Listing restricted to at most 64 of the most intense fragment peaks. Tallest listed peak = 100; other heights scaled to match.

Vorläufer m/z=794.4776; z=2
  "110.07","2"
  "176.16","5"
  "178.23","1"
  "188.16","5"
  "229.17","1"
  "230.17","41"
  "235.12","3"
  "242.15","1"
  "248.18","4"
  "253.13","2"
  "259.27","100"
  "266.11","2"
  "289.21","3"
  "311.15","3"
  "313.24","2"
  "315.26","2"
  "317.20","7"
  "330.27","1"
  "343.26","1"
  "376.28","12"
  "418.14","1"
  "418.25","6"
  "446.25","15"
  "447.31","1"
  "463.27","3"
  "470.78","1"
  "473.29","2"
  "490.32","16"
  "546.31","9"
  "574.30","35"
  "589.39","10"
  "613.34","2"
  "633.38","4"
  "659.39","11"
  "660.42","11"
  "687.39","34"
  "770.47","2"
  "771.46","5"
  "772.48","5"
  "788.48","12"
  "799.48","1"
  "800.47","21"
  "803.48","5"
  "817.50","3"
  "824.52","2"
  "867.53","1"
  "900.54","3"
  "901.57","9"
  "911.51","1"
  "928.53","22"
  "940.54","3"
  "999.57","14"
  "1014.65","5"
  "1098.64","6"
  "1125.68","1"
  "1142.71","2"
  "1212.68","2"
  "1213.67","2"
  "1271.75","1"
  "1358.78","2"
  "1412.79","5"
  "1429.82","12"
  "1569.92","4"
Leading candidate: [+229.1629]-SEQLIQAVNK[+229.1629]
Probability: 99%
Mods: a TMT 6/10/11-plex tag on the N-terminus and a TMT 6/10/11-plex tag on K10; Calculated monoisotopic mass: 1586.9398 Da; Precursor mass error: +0.6 ppm; Matched intensity: 63%; Cleavages seen: 9 of 9; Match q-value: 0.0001; Protein's organism: Bacillus subtilis; Residues the ladder does not order: none
Labelled peaks:
mz,ion
230.17,whole tag
242.15,int(QL)
289.21,a1
317.20,b1
376.28,y1
418.25,a2
446.25,b2
473.29,y2-NH3
490.32,y2
546.31,a3
574.30,b3
589.39,y3
659.39,a4
660.42,y4
687.39,b4
771.46,y5-NH3
772.48,a5
788.48,y5
800.47,b5
900.54,a6
901.57,y6
911.51,b6-NH3
928.53,b6
999.57,b7
1014.65,y7
1098.64,b8
1125.68,y8-NH3
1142.71,y8
1212.68,b9
1271.75,y9

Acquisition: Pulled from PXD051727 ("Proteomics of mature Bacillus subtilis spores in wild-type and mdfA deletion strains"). The material is from Bacillus subtilis PY79. Conditions of this sample: strain: PY79; material: mature spores; extract: high pH reversed-phase peptide fraction; fraction: 5. Digestion protease: trypsin. For these measurements the instrument was Orbitrap Fusion.